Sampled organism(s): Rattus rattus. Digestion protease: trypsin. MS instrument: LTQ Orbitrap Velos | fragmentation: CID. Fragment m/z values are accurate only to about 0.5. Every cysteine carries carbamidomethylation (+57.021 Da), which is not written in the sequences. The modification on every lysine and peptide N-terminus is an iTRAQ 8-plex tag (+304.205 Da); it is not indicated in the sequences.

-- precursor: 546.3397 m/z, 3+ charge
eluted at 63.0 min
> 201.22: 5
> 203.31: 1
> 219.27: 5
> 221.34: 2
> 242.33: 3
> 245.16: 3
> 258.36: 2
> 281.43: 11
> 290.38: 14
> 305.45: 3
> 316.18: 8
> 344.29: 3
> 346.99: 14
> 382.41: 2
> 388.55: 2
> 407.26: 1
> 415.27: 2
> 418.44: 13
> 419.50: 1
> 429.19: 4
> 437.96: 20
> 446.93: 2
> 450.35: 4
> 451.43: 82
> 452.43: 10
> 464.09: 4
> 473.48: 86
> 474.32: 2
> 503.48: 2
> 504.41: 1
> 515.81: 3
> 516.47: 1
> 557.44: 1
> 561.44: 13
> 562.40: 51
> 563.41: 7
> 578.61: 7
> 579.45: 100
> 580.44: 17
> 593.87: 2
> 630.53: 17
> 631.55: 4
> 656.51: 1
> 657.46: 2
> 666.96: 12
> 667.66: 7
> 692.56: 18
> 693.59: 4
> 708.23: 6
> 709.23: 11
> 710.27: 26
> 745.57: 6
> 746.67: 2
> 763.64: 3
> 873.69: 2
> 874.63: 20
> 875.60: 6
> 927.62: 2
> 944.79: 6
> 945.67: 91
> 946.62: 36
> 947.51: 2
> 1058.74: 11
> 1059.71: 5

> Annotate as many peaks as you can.
290.38 → y2 2+
346.99 → y3 2+
418.44 → b1
419.50 → b1 isotope
437.96 → b5 2+ or y5-H2O 2+
446.93 → y5 2+
451.43 → y1
452.43 → y1 isotope
473.48 → b6 2+
561.44 → y2-H2O
562.40 → y2-NH3
563.41 → y2-NH3 isotope
579.45 → y2
580.44 → y2 isotope
593.87 → b8 2+
630.53 → b3
631.55 → b3 isotope
692.56 → y3
693.59 → y3 isotope
745.57 → b4
746.67 → b4 isotope
763.64 → y4
874.63 → b5
927.62 → b6-H2O
945.67 → b6
946.62 → b6 isotope
1058.74 → b7
1059.71 → b7 isotope

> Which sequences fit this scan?
1. LLVDEAIQK, probability 99%

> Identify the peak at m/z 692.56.
m/z 692.56 is due to y3, that is, the last 3 residues (IQK), charge 1+.